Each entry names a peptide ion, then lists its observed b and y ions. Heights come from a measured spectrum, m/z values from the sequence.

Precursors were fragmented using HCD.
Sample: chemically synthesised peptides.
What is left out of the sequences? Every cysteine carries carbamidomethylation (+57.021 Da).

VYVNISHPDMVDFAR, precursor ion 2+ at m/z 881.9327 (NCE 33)
175.119	200	y1
263.139	559	b2
362.207	110	b3
393.224	350	y3
476.250	140	b4
544.253	40	y9 2+
701.333	110	y12 2+
738.360	230	y6
750.867	120	y13 2+
813.425	50	b7
950.440	999	y8
1087.499	280	y9
1174.531	500	y10
1287.615	120	y11
1370.641	50	b12
1401.658	100	y12

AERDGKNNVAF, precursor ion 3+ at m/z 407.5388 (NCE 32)
166.086	999	y1
201.087	50	b2
237.123	150	y2
329.169	30	b6 2+
357.188	70	b3
375.201	20	y7 2+
386.191	120	b7 2+
443.212	470	b8 2+
472.215	120	b4
492.746	90	b9 2+
528.265	40	b10 2+
529.237	110	b5
657.331	140	b6
771.374	90	b7
885.417	60	b8

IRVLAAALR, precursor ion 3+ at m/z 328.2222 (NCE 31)
175.119	729	y1
180.124	20	y3 2+
270.192	539	b2
288.203	500	y2
359.240	949	y3
369.261	809	b3
430.277	999	y4
435.288	70	y8 2+
482.345	679	b4
501.314	460	y5
553.382	559	b5
624.419	110	b6

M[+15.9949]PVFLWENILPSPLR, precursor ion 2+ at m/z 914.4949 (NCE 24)
175.119	40	y1
245.095	60	b2
344.164	200	b3
385.256	60	y3
491.232	120	b4
569.341	999	y5
604.316	150	b5
682.425	360	y6
790.396	170	b6
795.509	30	y7
909.552	160	y8
919.438	60	b7
1038.594	250	y9
1146.565	180	b9
1224.674	280	y10
1259.649	260	b10
1337.758	150	y11
1484.826	140	y12

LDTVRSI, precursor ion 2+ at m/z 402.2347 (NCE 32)
132.102	40	y1
219.134	30	y2
229.118	180	b2
330.166	20	b3
336.687	20	b6 2+
375.235	130	y3
474.303	180	y4
575.351	989	y5
585.336	30	b5
672.367	350	b6
690.378	999	y6

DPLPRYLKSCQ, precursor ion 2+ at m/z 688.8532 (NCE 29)
147.076	50	y1
213.087	40	b2
307.107	50	y2
326.171	20	b3
394.139	40	y3
522.234	30	y4
526.271	90	y8 2+
582.813	20	y9 2+
615.819	30	b10 2+
631.340	999	y10 2+
855.472	20	b7
983.567	30	b8
1051.535	100	y8
1070.599	20	b9